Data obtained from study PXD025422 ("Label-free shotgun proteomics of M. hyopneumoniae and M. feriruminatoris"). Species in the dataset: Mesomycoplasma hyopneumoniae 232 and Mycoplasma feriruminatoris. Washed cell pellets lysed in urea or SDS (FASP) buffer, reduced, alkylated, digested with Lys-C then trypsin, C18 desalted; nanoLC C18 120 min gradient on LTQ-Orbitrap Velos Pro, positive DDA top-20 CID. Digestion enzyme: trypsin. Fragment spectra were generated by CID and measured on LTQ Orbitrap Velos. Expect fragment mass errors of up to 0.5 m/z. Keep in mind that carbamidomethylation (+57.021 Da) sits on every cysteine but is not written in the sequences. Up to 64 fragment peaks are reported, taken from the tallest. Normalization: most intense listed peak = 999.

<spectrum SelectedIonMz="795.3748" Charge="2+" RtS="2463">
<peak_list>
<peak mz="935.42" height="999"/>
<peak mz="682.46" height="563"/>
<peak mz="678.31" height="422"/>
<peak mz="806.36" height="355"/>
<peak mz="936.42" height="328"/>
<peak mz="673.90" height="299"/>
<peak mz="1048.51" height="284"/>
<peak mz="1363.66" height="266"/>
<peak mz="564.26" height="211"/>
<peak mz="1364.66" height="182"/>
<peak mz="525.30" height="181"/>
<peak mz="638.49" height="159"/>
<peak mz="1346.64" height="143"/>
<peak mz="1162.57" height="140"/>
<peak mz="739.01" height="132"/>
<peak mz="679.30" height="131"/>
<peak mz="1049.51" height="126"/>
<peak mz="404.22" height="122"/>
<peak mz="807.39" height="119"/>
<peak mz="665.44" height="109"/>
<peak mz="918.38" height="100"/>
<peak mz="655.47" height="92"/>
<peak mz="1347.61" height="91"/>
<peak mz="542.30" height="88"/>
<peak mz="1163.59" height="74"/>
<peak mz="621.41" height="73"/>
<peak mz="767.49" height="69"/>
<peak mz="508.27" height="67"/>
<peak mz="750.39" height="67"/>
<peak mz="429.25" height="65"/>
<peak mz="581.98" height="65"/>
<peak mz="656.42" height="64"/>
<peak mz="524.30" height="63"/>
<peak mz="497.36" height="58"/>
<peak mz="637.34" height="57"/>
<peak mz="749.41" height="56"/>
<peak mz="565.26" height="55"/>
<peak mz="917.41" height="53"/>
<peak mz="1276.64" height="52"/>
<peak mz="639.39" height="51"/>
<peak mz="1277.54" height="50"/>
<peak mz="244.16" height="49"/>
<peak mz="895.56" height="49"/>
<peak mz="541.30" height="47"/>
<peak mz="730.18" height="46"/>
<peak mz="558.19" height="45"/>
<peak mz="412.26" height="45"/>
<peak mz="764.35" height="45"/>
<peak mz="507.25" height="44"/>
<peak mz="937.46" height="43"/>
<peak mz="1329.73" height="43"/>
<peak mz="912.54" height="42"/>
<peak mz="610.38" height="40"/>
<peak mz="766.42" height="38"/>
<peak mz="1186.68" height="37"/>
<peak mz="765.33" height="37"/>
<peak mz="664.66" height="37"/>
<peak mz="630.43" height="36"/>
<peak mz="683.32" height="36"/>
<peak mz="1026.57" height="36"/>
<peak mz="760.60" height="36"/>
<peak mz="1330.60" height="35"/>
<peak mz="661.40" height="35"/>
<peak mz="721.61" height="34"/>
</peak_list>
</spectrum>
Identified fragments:
mz,ion
244.16,y2
404.22,y3
524.30,b5-H2O
525.30,b5-NH3
542.30,b5
564.26,y4
565.26,y4 M+1
581.98,y9 2+
637.34,b6-H2O
638.49,b6-NH3
639.39,b6-NH3 M+1
655.47,b6
678.31,y5
679.30,y5 M+1
682.46,y11 2+
739.01,y12 2+
766.42,b7-H2O
767.49,b7-NH3
806.36,y6
807.39,y6 M+1
895.56,b8-NH3
912.54,b8
917.41,y7-H2O
918.38,y7-NH3
935.42,y7
936.42,y7 M+1
1026.57,b9
1048.51,y8
1049.51,y8 M+1
1162.57,y9
1163.59,y9 M+1
1186.68,b10
1276.64,y10
1277.54,y10 M+1
1329.73,b11-NH3
1330.60,b11-NH3 M+1
1346.64,b11
1347.61,b11 M+1
1363.66,y11
1364.66,y11 M+1
Peptide matches:
  IISNNLEQNCCPK	99%
Modifications: only the fixed ones | Molecular formula: C64H108N20O23S2 | Calculated mass: 1588.7338 Da | Matched intensity: 81% | Cleavages seen: 11 of 12 | Neutral mass: 1588.735 Da | Stretches of unproven order: P12-K13